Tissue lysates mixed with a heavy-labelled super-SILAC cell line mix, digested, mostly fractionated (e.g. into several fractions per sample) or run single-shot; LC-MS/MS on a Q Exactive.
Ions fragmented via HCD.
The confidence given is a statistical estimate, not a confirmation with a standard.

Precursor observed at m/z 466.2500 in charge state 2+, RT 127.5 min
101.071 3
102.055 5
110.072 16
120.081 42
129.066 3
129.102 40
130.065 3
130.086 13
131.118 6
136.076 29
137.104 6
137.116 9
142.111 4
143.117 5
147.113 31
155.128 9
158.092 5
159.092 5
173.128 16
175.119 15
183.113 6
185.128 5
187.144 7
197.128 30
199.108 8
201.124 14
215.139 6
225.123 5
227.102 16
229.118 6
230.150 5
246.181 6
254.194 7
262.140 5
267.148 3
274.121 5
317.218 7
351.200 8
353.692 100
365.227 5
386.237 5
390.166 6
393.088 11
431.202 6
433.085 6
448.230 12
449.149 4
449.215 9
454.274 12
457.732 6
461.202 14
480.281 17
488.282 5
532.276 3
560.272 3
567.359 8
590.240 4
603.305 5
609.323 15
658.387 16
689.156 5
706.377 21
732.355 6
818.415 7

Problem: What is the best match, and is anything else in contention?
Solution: QPPQ(deam)YAVK
Confidence in the match: 99%

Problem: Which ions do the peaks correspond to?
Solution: a1 at 101.071; y1-H2O at 129.102; y1-NH3 at 130.086; imm. Y at 136.076; y1 at 147.113; y2 at 246.181; y3 at 317.218; y6++ at 353.692; internal PQ(deam)Y at 390.166; precursor-NH3++ at 457.732; internal PQ(deam)YA at 461.202; y4 at 480.281; internal PQ(deam)YAV at 560.272; y5 at 609.323; y6 at 706.377

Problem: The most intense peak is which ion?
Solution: The ion at m/z 353.692 is y6++, corresponding to the last 6 residues (PQYAVK), charge 2+.

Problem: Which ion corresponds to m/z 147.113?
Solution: The peak at m/z 147.113 is the ion y1, which here means the last residue (K), charge 1+.